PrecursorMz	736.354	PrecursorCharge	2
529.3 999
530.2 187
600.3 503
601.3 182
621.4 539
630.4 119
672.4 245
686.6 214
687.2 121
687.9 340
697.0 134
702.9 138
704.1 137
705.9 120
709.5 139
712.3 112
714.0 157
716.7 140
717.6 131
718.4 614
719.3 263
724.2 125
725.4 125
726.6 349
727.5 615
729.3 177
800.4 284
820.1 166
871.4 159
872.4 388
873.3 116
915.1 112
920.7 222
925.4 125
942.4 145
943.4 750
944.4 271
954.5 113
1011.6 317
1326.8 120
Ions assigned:
- 529.3: y4
- 943.4: b10
- 727.5: precursor-H2O^2
- 600.3: y5
- 872.4: b9
- 800.4: y7
- 944.4: b10 isotope
- 672.4: b7
- 530.2: b5
- 601.3: b6
- 729.3: y6
- 871.4: y8
- 942.4: y9
- 725.4: b8-H2O
- 925.4: b10-H2O or y9-NH3
- 873.3: b9 isotope
- 712.3: y6-NH3
First choice: ALDTEAAAEAPEQR [90%]
Modified residues: none; Formula: C60H98N18O25; Theoretical neutral mass: 1470.6951 Da; Explained intensity: 53%; Bonds covered: 6 of 13; Source protein: DNA-directed DNA polymerase (CHLRE_03g198750v5, A0A2K3DZJ0); Location: 1254-1267; Organism: Chlamydomonas reinhardtii; Neutral mass: 1470.693 Da; Order not fixed by the main ion series: A1-E5, P11-R14

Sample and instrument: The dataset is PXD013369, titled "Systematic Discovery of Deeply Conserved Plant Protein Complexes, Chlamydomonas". The sample comes from Chlamydomonas reinhardtii. Sample details: run type: fraction series; material: whole cells; fraction: 50. Proteins were cut into peptides with trypsin. Peptides were fragmented with CID. The fragment scans are low resolution (about ±0.5 m/z).